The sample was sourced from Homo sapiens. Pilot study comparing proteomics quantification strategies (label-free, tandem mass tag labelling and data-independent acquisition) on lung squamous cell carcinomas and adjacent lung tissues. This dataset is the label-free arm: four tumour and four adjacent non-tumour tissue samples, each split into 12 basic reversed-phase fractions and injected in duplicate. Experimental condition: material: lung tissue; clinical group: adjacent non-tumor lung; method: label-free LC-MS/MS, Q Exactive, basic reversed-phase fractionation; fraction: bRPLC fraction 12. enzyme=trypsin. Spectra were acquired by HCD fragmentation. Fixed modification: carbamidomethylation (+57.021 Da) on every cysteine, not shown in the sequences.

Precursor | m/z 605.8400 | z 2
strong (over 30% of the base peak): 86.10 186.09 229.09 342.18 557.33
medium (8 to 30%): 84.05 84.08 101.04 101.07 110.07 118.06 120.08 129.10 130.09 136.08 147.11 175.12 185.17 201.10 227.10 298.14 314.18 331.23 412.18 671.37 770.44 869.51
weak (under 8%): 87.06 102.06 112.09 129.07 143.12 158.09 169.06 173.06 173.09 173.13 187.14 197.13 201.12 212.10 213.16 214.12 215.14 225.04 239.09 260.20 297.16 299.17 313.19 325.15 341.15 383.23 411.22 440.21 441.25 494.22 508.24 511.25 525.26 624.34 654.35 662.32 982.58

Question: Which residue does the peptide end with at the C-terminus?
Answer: K, lysine.

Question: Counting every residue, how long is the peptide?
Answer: 11 residues in total.

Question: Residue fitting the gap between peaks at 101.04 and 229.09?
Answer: For a gap of 128.05, the match is glutamine (Q), with residue mass 128.06.

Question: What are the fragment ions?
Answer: b2 (229.09); L/I immonium (86.10); b3 (342.18); y5 (557.33); y7 (770.44); y1-H2O (129.10); int. PEA (298.14); Q immonium (101.07); y6 (671.37); K-NH3 immonium (84.08); y1 (147.11); b1 (101.04); y8 (869.51); a2 (201.10); int. LV-CO (185.17); E-H2O immonium (84.05); y3 (331.23); a3 (314.18); y1-NH3 (130.09); int. PE (227.10); int. NPEA (412.18); int. PEAL (411.22); int. LV (213.16); int. NP (212.10); b4 (441.25); E immonium (102.06); int. NPE (341.15); int. VVN (313.19); int. VNPE (440.21); int. VN (214.12); b3-NH3 (325.15); y2 (260.20); N immonium (87.06)

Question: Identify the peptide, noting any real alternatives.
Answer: {"[Carbamyl]-GQLVVNPEALK": "90%"}

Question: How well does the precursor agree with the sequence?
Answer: The mass error is -5.2 ppm, as the calculated m/z is 605.8431.